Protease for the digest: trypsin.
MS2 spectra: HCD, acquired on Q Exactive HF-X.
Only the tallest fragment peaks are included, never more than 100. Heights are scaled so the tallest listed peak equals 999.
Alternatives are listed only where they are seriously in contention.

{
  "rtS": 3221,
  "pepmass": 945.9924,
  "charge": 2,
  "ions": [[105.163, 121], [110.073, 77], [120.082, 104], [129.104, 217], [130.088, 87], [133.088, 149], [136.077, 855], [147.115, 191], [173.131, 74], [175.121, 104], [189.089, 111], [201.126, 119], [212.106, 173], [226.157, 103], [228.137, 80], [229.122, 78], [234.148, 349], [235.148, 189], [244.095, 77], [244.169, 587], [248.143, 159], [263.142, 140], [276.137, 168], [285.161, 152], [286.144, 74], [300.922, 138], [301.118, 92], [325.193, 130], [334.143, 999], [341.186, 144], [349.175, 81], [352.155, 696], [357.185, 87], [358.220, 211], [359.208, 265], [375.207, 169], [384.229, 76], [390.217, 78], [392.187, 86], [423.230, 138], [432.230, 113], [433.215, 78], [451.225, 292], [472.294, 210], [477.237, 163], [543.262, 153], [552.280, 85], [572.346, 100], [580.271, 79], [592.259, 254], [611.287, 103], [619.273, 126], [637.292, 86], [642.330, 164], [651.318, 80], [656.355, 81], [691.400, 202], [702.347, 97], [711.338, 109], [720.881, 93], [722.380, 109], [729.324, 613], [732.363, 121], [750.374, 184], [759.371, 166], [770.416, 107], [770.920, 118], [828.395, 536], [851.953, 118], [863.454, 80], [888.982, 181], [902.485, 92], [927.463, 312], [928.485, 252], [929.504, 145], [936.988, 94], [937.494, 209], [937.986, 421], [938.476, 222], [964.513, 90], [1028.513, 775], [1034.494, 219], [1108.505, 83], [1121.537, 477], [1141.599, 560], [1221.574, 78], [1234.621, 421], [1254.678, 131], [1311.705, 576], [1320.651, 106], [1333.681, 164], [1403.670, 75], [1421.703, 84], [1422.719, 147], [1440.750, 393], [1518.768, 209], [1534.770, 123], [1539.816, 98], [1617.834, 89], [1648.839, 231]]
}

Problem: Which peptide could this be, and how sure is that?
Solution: STYVEGLLTVVHDQDSK
Chance of being right: 0.99

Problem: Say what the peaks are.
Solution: y1 at 147.115; y2 at 234.148; y3 at 349.175; y4 at 477.237; y5 at 592.259; y6 at 729.324; y7 at 828.395; y8 at 927.463; y9 at 1028.513; y10 at 1141.599; y11 at 1254.678; y12 at 1311.705; y12++ at 656.355; y13 at 1440.750; y13++ at 720.881; y14 at 1539.816; y14++ at 770.416; y15++ at 851.953; b2 at 189.089; b3 at 352.155; b4 at 451.225; b5 at 580.271; b6 at 637.292; b7 at 750.374; b8 at 863.454; b9 at 964.513; y1-H2O at 129.104; y1-NH3 at 130.088; b3-H2O at 334.143; b4-H2O at 433.215; b6-H2O at 619.273; b7-H2O at 732.363; a4 at 423.230; a7 at 722.380; precursor-H2O++ at 936.988; int TV-CO at 173.131; int TV at 201.126; int VE at 229.122; int YV-CO at 235.148; int DQ at 244.095; int YV at 263.142; int VEG at 286.144; int YVE at 392.187; imm(H) at 110.073; imm(Y) at 136.077; y14++ 13C at 770.920; precursor-H2O++ 13C at 937.494
Further peaks fit a co-eluting peptide: QFVGQVISGENFDLPSR (2+), giving y1 at 175.121; b2 at 276.137; y3 at 359.208; b3 at 375.207; b4 at 432.230; y4 at 472.294; y10 at 1121.537; y11 at 1234.621; y14 at 1518.768; b14 at 1534.770; y15 at 1617.834